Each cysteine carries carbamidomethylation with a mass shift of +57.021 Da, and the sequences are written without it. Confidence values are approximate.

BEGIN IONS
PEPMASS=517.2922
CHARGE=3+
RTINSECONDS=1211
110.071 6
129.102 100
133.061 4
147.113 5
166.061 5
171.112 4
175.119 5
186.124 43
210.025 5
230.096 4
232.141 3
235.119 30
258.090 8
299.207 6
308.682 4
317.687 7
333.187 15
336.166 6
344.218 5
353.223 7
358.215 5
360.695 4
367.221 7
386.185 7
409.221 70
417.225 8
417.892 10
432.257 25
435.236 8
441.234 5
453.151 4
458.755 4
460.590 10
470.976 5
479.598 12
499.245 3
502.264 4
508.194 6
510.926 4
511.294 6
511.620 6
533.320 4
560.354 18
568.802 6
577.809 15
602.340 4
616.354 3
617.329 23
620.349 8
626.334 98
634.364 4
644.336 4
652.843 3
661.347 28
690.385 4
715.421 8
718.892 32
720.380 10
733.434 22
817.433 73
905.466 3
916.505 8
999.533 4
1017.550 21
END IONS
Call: IGKPHTVPCKVTGR (confidence 99%)
Calculated monoisotopic mass: 1548.8559 Da
Error: -0.7 ppm
Explained intensity: 72%
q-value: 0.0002
Observed mass: 1548.855 Da
Residues whose order the peaks leave open: none
Fragment ions: 175.119 -> y1, 232.141 -> y2, 333.187 -> y3, 432.257 -> y4, 560.354 -> y5, 720.380 -> y6, 360.695 -> y6 2+, 817.433 -> y7, 409.221 -> y7 2+, 916.505 -> y8, 458.755 -> y8 2+, 1017.550 -> y9, 577.809 -> y10 2+, 626.334 -> y11 2+, 417.892 -> y11 3+, 690.385 -> y12 2+, 460.590 -> y12 3+, 718.892 -> y13 2+, 479.598 -> y13 3+, 171.112 -> b2, 299.207 -> b3, 533.320 -> b5, 634.364 -> b6, 317.687 -> b6 2+, 733.434 -> b7, 367.221 -> b7 2+, 999.533 -> y9-H2O, 568.802 -> y10-H2O 2+, 616.354 -> b6-H2O, 308.682 -> b6-H2O 2+, 715.421 -> b7-H2O, 358.215 -> b7-H2O 2+, 511.294 -> precursor-H2O 3+, 511.620 -> precursor-NH3 3+, 186.124 -> GK internal, 230.096 -> PC-CO internal, 235.119 -> PH internal, 258.090 -> PC internal, 336.166 -> PHT internal, 386.185 -> PCK internal, 435.236 -> PHTV internal, 110.071 -> immonium H

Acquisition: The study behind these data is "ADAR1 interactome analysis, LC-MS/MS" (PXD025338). The material is from Homo sapiens. The study examines how the E3 ubiquitin ligase SMURF2 regulates the RNA editing enzyme ADAR1p110 and its protein-protein interactions. Tagged ADAR1p110 or MYC-tagged proteins were immunoprecipitated from transduced HEK-293T cells and the co-purified proteins were identified by LC-MS/MS. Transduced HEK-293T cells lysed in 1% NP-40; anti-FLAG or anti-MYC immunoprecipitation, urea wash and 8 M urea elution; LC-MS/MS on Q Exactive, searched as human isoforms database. Recorded for this sample: strain: HEK-293T; material: cells. The protein sample was treated with trypsin for digestion. Spectra were recorded on Q Exactive using HCD fragmentation.